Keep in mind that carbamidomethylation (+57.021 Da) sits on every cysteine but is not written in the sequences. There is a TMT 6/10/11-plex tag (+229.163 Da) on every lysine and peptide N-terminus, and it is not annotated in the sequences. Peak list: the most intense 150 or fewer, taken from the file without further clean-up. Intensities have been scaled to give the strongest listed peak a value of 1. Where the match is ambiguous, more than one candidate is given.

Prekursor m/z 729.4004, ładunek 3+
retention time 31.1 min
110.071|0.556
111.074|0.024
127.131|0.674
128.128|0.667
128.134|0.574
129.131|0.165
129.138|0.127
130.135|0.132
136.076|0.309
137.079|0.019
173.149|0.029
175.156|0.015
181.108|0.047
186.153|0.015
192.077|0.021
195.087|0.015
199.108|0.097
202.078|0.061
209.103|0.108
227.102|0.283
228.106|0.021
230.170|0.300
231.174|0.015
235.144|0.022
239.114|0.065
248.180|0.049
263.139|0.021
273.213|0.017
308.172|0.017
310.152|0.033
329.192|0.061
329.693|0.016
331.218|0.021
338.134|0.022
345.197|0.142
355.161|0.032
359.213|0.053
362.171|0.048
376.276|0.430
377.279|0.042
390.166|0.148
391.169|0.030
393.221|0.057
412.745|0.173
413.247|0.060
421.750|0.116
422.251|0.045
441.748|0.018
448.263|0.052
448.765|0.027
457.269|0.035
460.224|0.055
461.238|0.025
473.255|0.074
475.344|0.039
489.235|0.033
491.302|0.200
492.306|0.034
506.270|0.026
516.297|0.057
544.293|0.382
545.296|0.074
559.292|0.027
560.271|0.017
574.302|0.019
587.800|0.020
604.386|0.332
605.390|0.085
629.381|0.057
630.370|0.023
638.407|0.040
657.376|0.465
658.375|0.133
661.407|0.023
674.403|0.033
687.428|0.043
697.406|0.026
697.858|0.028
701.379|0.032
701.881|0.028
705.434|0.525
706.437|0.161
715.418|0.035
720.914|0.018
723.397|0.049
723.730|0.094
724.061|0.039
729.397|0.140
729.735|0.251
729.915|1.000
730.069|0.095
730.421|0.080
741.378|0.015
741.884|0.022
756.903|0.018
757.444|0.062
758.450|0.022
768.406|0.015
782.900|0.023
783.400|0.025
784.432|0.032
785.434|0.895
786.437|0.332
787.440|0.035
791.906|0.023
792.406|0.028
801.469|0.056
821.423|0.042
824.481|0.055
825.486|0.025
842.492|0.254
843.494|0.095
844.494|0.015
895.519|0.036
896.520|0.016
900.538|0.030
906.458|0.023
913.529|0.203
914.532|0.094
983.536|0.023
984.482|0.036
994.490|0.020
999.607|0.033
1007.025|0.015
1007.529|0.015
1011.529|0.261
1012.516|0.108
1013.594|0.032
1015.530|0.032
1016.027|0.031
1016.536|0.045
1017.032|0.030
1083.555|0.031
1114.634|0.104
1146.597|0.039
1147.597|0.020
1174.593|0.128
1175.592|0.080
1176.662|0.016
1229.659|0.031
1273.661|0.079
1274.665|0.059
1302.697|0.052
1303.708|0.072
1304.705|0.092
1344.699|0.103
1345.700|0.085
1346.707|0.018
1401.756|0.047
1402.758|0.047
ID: ENAIQPEYVAHTLDK (very high)
Mods: only the fixed ones; Bonds covered: 14 of 14; Protein match: Ubiquinone-dependent pyruvate dehydrogenase (EU348_13655, A0A411DP70); Precursor neutral mass: 2185.179 Da; Order not shown by the fragments: none
Peak annotations:
785.434,b5
127.131,reporter ion
128.128,reporter ion
128.134,reporter ion
110.071,imm(H)
705.434,y4
657.376,b4
376.276,y1
544.293,b3
604.386,y3
786.437,b5 M+1
136.076,imm(Y)
230.170,tag ion
227.102,int(PE)
1011.529,b7
842.492,y5
729.735,p+++ M+1
913.529,y6
491.302,y2
412.745,y5-H2O++
129.131,reporter ion
706.437,y4 M+1
390.166,int(PEY)
729.397,p+++
658.375,b4 M+1
130.135,reporter ion
1174.593,b8
129.138,reporter ion
421.750,y5++
209.103,int(AH)
1344.699,b10
199.108,int(PE-CO)
730.069,p+++ M+2
843.494,y5 M+1
914.532,y6 M+1
723.730,p-NH3+++
1304.705,y9
1345.700,b10 M+1
605.390,y3 M+1
1175.592,b8 M+1
1273.661,b9
473.255,b2
545.296,b3 M+1
239.114,int(HT)
757.444,a5
413.247,y5-H2O++ M+1
1274.665,b9 M+1
629.381,a4
516.297,a3
824.481,y5-H2O
359.213,b1
448.263,y6-H2O++
723.397,p-H2O+++
1401.756,y10
181.108,int(AH-CO)
1402.758,y10 M+1
422.251,y5++ M+1
687.428,y4-H2O
377.279,y1 M+1
1146.597,a8
724.061,p-NH3+++ M+1
895.519,y6-H2O
787.440,b5 M+2
457.269,y6++
492.306,y2 M+1
310.152,int(AHT)
489.235,int(PEYV)
701.379,y10++
355.161,int(QPE)
391.169,int(PEY) M+1
792.406,b12++ M+1
701.881,y10++ M+1
448.765,y6-H2O++ M+1
825.486,y5-H2O M+1
783.400,b12-NH3++
111.074,imm(H) M+1
782.900,b12-H2O++
791.906,b12++
983.536,a7
235.144,int(YV-CO)
758.450,a5 M+1
741.884,b11++ M+1
263.139,int(YV)
228.106,int(PE) M+1
331.218,a1
1147.597,a8 M+1
137.079,imm(Y) M+1
1346.707,b10 M+2
756.903,y11-NH3++
560.271,int(PEYVA)
308.172,int(VAH)
896.520,y6-H2O M+1
844.494,y5 M+2
741.378,b11++
768.406,b5-NH3
231.174,tag ion M+1

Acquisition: Species: Chryseobacterium sp. P567. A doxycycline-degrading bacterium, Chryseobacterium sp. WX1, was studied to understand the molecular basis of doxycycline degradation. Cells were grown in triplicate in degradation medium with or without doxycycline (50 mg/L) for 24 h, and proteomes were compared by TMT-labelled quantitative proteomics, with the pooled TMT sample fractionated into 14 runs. The sample: strain: WX1; material: cells; time: 24 h; medium: doxycycline degradation medium. The protease used was trypsin. MS instrument: Orbitrap Exploris 480 | fragmentation: HCD.